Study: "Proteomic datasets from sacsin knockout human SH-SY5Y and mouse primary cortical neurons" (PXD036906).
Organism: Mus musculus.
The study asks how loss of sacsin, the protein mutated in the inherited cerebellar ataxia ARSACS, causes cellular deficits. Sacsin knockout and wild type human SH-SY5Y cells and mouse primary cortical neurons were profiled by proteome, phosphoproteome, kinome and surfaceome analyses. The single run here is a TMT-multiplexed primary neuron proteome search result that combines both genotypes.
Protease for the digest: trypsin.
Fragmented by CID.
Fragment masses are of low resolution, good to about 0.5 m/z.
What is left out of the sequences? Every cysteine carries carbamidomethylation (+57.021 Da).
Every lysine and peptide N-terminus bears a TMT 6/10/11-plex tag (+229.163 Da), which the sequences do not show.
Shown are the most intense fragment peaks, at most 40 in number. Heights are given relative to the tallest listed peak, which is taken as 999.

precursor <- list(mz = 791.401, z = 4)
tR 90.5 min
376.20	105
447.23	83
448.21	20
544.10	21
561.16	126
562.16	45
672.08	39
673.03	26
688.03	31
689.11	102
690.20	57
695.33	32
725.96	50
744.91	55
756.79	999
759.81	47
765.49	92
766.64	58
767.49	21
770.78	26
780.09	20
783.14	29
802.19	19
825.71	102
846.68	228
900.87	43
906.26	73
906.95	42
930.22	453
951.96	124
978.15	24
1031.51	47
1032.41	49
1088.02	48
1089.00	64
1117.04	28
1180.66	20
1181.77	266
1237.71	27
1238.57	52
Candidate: LREDAEEQETTCPICLGEIQNAK, high
Chemical formula: C126[13C]8H222N34[15N]2O47S2; Calculated monoisotopic mass: 3161.5739 Da; Intensity explained: 23%; Backbone bonds with an ion: 7 of 22; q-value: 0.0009; Taxon: Mus musculus; Measured neutral mass: 3161.575 Da; Stretches of unproven order: L1-C12, P13-C15, G17-I19
What each peak is: y1 376.20, y2 447.23, y2+i 448.21, y3 561.16, y3+i 562.16, y4 689.11, y4+i 690.20, b12^2 846.68, b15^2 1031.51, b16^2 1088.02, b19^2 1237.71